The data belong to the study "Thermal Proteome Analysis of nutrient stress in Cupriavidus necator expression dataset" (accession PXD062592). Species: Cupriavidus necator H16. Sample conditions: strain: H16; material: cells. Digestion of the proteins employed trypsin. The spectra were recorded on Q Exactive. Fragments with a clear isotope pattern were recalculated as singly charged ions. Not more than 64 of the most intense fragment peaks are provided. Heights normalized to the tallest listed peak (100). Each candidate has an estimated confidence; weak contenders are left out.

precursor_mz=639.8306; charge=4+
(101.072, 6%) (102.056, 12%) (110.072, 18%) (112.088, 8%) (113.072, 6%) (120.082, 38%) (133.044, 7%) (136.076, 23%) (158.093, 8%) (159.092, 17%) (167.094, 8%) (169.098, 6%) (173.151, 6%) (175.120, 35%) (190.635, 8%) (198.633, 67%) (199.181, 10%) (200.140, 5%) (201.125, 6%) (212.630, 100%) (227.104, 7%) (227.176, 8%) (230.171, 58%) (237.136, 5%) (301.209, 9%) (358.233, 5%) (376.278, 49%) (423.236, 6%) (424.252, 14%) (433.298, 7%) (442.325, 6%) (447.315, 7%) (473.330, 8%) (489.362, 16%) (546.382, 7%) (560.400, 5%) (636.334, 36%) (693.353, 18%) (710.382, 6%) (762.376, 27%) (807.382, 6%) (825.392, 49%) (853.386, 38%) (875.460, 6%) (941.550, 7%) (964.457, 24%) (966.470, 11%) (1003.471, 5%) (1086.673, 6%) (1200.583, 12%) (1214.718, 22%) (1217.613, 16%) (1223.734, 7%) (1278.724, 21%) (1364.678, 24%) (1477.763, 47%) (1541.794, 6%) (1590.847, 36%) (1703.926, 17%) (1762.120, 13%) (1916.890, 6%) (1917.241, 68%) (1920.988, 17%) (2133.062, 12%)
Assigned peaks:
imm(E)	102.056
imm(H)	110.072
imm(R-NH3)	112.088
imm(F)	120.082
imm(C(cam))	133.044
y1-NH3	158.093
imm(W)	159.092
y1	175.120
internal LL-CO	199.181
b1²⁺	212.630
internal PE	227.104
internal LL	227.176
whole tag	230.171
y3	423.236
b1	424.252
b3	636.334
b4	693.353
a5	825.392
b5	853.386
y7	964.457
b6	966.470
y9-NH3	1200.583
y9	1217.613
y10	1364.678
y11	1477.763
y12	1590.847
y13	1703.926
y15	1920.988
y17	2133.062
Leading candidate: [TMT6plex]-H[Carbamidomethyl]PDGC[Carbamidomethyl]LLLFPRPEWETFR
Probability: 0.90
Alternative assignments: nothing close
PTMs: a TMT 6/10/11-plex tag on the N-terminus, carbamidomethylation on H1 and carbamidomethylation on C5 | Theoretical neutral mass: 2555.2946 Da | Bond coverage: 11 of 17 | Taxon: Cupriavidus necator | Residues whose order the peaks leave open: P2-D3, P10-R11, P12-E15, T16-F17